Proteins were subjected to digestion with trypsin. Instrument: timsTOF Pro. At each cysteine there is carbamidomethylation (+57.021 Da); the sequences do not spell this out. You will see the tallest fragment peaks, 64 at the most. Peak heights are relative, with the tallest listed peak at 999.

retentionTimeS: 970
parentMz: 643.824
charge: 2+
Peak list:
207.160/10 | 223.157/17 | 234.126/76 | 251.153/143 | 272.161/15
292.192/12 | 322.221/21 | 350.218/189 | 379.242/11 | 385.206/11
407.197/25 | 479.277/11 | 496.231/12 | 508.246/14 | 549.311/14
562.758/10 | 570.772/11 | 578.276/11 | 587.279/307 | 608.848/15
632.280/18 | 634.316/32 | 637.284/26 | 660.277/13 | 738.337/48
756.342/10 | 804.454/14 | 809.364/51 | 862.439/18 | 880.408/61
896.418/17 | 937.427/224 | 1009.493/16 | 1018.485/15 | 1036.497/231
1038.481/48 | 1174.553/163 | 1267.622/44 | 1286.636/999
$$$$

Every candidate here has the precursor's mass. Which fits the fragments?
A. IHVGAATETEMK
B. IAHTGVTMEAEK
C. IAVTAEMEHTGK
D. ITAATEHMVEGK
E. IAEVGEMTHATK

A, which is IHVGAATETEMK. b and y ions matched to peaks: 14 for A, 2 for B, 2 for C, 2 for D and 2 for E.

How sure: secure
Fragment matches: 407.197 = y3 | 508.246 = y4 | 637.284 = y5 | 738.337 = y6 | 809.364 = y7 | 880.408 = y8 | 937.427 = y9 | 1036.497 = y10 | 587.279 = y11^2+ | 251.153 = b2 | 350.218 = b3 | 549.311 = b6 | 1009.493 = b10 | 570.772 = b11^2+ | 1018.485 = y10-18 | 578.276 = y11-18^2+ | 862.439 = b9-18 | 223.157 = a2 | 322.221 = a3 | 1286.636 = prec